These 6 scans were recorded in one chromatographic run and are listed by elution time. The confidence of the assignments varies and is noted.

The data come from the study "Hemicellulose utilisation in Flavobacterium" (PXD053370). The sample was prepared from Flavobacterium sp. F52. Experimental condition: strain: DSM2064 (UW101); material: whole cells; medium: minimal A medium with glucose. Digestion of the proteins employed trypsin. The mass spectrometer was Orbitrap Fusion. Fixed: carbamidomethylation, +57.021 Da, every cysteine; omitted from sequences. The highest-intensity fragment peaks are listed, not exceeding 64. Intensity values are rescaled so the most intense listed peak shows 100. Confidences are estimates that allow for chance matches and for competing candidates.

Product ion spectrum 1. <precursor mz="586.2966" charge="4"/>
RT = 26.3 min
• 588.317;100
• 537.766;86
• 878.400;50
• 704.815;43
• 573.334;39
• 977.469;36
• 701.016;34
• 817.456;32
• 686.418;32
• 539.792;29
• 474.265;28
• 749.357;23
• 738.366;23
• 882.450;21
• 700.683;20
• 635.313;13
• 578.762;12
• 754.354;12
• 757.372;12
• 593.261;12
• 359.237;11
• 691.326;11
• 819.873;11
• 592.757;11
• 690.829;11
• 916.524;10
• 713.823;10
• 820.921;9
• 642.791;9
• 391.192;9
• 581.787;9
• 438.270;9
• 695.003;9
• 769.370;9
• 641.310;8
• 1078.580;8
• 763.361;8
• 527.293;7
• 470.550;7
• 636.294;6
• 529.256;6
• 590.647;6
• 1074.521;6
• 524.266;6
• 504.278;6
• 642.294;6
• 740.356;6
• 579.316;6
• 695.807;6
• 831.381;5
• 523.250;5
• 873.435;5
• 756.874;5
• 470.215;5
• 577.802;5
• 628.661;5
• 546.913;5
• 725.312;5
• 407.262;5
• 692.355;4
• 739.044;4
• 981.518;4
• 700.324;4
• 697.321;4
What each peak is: y3 +LAR 359.237, y4 +D 474.265, y5 +V 573.334, y6 +L 686.418, y7 +M 817.456, y8 +V 916.524, y9++ +H 527.293, y12++ +NSE 692.355, y13++ +E 756.874, y14++ +K 820.921, y16+++ +DK 628.661, y18+++ +SE 700.683, b12++ 713.823, b13++ +V 763.361, b11-H2O++ 636.294, b12-H2O++ 704.815, b13-H2O++ 754.354, b14-H2O++ 819.873, precursor-H2O++++ 581.787, y18+++ isotope 701.016
Candidate peptides:
- ELSEDKKENSEHVMLVDLAR (99%)
Formula: C98H164N28O36S
Bonds covered: 12 of 19

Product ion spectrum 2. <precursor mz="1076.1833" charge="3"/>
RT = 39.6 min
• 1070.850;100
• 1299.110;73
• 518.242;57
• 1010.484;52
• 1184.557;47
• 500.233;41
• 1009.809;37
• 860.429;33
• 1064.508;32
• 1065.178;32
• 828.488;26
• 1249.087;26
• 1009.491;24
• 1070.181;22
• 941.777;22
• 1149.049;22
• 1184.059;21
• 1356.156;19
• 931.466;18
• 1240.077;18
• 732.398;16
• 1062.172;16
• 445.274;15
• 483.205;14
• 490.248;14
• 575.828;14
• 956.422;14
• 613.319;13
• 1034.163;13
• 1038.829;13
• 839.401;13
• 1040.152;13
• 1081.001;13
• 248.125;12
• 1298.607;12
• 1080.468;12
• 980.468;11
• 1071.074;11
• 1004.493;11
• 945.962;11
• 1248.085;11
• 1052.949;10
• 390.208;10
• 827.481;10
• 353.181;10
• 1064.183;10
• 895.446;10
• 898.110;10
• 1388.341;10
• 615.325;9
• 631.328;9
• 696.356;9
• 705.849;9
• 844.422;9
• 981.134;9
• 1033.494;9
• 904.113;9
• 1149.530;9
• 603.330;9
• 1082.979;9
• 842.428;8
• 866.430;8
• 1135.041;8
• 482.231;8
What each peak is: y4 445.274, y7 +PWV 827.481, y17++ 1009.491, y20++ +ADY 1184.059, y21++ +Q 1248.085, y22++ +T 1298.607, y25+++ +TEL 980.468, b5 518.242, b6 +L 631.328, b8 +TQ 860.429, b9 +A 931.466, b5-H2O 500.233, b6-H2O 613.319, b8-H2O 842.428, a5 490.248, a6 603.330, precursor-H2O+++ 1070.181, y20++ isotope 1184.557
Candidate peptides:
- LSSTELTQADYQTIEHQMEGHPWVIANK (90%)
Formula: C141H216N38O47S
Bonds covered: 9 of 27

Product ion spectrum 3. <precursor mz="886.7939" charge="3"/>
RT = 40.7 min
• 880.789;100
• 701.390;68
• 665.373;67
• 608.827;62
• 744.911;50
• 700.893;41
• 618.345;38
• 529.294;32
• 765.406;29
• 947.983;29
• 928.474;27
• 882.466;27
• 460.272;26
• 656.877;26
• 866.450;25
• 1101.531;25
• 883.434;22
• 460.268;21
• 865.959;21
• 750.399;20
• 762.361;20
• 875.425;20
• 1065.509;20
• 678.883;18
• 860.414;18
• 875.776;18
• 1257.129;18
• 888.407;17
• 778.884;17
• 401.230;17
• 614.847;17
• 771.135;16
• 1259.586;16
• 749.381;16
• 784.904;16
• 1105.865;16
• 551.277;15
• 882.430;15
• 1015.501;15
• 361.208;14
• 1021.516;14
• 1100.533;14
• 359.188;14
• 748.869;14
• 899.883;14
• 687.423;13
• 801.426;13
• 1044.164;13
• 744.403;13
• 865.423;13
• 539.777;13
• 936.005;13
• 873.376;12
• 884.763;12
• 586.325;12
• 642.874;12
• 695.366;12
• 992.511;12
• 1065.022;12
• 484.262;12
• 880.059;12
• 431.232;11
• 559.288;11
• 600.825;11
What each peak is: y3 +DVK 361.208, y4 +V 460.272, y6 +SA 618.345, y7 +F 765.406, y8 +Y 928.474, y14++ 778.884, b10++ 608.827, b11++ +L 665.373, b12++ +A 700.893, b13++ +S 744.403, b14++ +N 801.426, b15++ +E 865.959, precursor-H2O+++ 880.789, b12++ isotope 701.390
Candidate peptides:
- ELKKDELFVNLASNEYFSAVDVK (99%)
Formula: C121H188N28O39
Bonds covered: 11 of 22

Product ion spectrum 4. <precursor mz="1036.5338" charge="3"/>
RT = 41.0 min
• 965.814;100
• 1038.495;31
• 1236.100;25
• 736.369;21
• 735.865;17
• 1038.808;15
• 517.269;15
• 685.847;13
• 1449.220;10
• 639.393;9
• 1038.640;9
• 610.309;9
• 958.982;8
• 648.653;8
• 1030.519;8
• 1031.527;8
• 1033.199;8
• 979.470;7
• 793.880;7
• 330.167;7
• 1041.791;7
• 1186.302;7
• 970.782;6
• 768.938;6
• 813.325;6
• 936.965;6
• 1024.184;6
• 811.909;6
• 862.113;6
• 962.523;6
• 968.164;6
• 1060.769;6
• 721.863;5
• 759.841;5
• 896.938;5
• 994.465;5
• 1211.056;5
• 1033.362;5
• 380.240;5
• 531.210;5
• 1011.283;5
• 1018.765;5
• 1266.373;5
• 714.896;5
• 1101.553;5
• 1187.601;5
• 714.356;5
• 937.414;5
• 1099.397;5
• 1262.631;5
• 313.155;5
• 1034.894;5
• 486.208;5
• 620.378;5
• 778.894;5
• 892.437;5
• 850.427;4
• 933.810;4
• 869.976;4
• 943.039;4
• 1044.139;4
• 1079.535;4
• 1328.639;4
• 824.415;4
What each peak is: y4 517.269, y8 979.470, y13++ 735.865, y25+++ 965.814, b15++ 869.976, b6-H2O 620.378, b21-NH3++ 1187.601, precursor-H2O+++ 1030.519, y13++ isotope 736.369
Candidate peptides:
- VIPQSLPYHFNIIDTPGHVDFTVEVNR (60%)

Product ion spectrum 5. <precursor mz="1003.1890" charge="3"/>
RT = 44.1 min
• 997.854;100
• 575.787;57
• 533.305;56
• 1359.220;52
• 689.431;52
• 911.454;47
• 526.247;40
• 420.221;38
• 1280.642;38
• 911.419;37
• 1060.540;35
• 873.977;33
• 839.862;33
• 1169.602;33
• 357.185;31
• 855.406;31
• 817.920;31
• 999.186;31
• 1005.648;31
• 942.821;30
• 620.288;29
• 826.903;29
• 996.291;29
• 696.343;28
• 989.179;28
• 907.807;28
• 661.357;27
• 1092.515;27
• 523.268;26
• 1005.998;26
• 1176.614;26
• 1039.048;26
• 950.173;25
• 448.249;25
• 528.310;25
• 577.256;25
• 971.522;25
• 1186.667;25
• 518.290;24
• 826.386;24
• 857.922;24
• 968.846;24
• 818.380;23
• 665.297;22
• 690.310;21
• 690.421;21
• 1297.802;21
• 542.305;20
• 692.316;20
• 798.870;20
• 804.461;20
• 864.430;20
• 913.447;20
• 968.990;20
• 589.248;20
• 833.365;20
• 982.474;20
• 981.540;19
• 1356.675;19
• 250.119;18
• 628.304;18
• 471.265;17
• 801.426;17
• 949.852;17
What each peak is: y4 448.249, y6 +KL 689.431, y7 +D 804.461, y12++ 696.343, y14++ +ME 826.386, y16++ +LG 911.454, b3 +YKQ 420.221, b4 +L 533.305, b5 +Q 661.357, b10 1186.667, b22++ 1280.642, y9-NH3++ 523.268
Candidate peptides:
- YKQLQDIIAILGMEELSEEDKLSVSR (90%)
Formula: C131H219N33O45S
Bonds covered: 9 of 25
Protein: ATP synthase subunit beta (atpD, A0AAI8GB24)
Protein positions: 407-432

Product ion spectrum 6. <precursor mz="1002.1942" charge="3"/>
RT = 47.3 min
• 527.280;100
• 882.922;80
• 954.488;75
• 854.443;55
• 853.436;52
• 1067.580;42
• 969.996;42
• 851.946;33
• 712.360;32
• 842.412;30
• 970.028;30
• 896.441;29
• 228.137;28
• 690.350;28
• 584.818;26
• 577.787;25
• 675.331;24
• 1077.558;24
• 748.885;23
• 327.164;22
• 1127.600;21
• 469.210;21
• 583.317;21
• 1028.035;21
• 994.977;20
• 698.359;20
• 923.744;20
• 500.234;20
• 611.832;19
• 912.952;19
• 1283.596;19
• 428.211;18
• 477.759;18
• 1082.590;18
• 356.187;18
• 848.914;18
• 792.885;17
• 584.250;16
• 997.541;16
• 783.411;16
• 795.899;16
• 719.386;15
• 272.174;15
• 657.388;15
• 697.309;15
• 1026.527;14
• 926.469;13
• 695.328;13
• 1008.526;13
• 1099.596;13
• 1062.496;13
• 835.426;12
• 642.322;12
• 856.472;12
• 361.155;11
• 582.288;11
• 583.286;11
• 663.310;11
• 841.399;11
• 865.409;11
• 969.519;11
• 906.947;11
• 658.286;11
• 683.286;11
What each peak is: y5 527.280, y8 +PQT 853.436, y10 +IT 1067.580, y14++ 748.885, y20++ 1082.590, b2 +NL 228.137, b3 +Q 356.187, b5 +QV 583.317, b6 +E 712.360, b7 +E 841.399, b8 +L 954.488, y8-H2O 835.426, b6-NH3 695.328, internal TPQ 327.164, internal TPQT 428.211, y8 isotope 854.443
Candidate peptides:
- NLQQVEELAEQIIGMQLITPQTPPEGK (90%)
Formula: C131H218N34O44S
Bonds covered: 10 of 26
Protein: Succinate--CoA ligase [ADP-forming] subunit beta (sucC, A0AAC9CYZ6)
Protein positions: 99-125